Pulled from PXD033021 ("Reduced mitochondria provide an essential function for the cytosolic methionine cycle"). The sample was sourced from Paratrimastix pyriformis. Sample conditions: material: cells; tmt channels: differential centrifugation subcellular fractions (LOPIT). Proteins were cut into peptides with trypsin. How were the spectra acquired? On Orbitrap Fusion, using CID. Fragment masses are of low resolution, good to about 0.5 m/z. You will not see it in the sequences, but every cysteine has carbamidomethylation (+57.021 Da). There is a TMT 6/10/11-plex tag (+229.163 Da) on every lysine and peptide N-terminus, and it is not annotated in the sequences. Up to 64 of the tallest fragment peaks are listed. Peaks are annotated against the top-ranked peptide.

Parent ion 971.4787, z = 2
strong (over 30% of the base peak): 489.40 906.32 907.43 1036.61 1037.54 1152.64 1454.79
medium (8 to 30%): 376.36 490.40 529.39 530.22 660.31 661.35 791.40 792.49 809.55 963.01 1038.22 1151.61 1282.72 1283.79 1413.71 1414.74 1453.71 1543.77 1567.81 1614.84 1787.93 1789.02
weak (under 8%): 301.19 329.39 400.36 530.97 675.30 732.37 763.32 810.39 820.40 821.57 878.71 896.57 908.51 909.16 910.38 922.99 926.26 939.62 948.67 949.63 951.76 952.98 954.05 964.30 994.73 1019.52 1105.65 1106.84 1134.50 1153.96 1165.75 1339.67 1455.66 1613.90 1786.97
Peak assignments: {"906.32": "b6", "1036.61": "y8", "1037.54": "y8 isotope", "489.40": "y2", "529.39": "b3", "660.31": "b4", "1453.71": "b12", "1151.61": "y9", "791.40": "b5", "792.49": "b5 isotope", "661.35": "b4 isotope", "376.36": "y1", "490.40": "y2 isotope", "1413.71": "y11", "1414.74": "y11 isotope", "530.22": "b3 isotope", "1282.72": "y10", "400.36": "b2", "1613.90": "y13", "329.39": "b1", "732.37": "y5", "1019.52": "y8-NH3", "1134.50": "y9-NH3", "1105.65": "b8-H2O", "301.19": "a1"}
Peptide: VAEMMN(+0.98)GCSGADLK (99%)
Formula: C74[13C]8H138N18[15N]2O27S3; Share of listed intensity explained: 58%; Backbone bonds with an ion: 9 of 13; From protein: 26S proteasome regulatory subunit 8 (PAPYR_6865, A0ABQ8UED2); Residues: 328-341; Protein's organism: Paratrimastix pyriformis; Order taken from the database: G7-S9, G10-D12